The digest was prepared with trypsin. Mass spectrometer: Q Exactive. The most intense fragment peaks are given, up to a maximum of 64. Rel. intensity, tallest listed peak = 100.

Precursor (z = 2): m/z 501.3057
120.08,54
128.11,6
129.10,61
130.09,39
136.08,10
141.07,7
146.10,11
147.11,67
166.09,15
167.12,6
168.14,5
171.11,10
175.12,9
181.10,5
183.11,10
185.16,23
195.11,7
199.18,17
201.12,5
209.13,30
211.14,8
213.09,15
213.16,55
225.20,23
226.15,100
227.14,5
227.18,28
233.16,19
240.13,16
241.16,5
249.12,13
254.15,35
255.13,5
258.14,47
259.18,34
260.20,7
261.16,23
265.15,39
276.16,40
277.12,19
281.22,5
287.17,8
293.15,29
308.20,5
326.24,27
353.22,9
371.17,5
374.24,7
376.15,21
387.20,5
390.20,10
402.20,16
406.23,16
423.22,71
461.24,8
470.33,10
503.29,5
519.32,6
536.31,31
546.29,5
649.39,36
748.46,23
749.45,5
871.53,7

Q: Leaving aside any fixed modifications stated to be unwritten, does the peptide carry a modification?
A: Yes: an acetaldehyde adduct on the N-terminus.

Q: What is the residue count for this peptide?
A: The peptide is 8 residues long.

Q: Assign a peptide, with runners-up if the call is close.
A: (+26)-NIVLLFEK (confidence 0.90)

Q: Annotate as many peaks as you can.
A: y1 (147.11); y2 (276.16); y3 (423.22); y4 (536.31); y5 (649.39); y6 (748.46); b1 (141.07); b2 (254.15); b3 (353.22); y1-H2O (129.10); y1-NH3 (130.09); y2-H2O (258.14); a2 (226.15); int IV-CO (185.16); int LL-CO (199.18); int IV (213.16); int LL (227.18); int LF-CO (233.16); int FE-CO (249.12); int LF (261.16); int FE (277.12); int IVL (326.24); int LLF (374.24); int LFE (390.20); int LLFE (503.29); Imm-F (120.08)

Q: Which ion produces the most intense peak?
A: The peak at m/z 226.15 comes from a2, that is, the first 2 residues (NI), charge 1+, minus CO.

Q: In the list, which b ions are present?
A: b1, b2 and b3.

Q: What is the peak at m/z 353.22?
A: Ion b3 is the peak at m/z 353.22: the first 3 residues (NIV), charge 1+.

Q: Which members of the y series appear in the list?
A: y1, y2, y3, y4, y5 and y6.